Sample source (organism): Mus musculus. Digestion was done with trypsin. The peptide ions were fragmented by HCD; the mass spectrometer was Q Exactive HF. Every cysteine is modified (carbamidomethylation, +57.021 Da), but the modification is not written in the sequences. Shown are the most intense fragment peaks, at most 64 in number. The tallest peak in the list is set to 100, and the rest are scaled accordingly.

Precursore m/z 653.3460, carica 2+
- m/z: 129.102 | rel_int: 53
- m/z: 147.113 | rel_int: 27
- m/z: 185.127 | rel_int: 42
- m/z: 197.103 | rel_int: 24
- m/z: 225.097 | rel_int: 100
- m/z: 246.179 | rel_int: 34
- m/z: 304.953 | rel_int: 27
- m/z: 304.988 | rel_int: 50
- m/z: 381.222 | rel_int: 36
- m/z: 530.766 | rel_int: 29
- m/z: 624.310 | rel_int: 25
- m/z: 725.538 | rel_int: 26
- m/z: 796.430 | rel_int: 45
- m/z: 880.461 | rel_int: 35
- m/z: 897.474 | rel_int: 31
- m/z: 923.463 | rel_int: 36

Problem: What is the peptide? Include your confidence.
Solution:
1. LASHTAVENHVK	0.99

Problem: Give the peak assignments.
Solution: 147.113 = y1, 246.179 = y2, 796.430 = y7, 897.474 = y8, 185.127 = b2, 923.463 = b9, 530.766 = b10(2+), 129.102 = y1-18, 880.461 = y8-17, 197.103 = int SH-28, 225.097 = int SH

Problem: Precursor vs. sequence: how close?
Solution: The m/z calculates to 653.3491, so the error is -4.8 ppm.

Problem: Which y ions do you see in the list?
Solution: y1, y2, y7 and y8.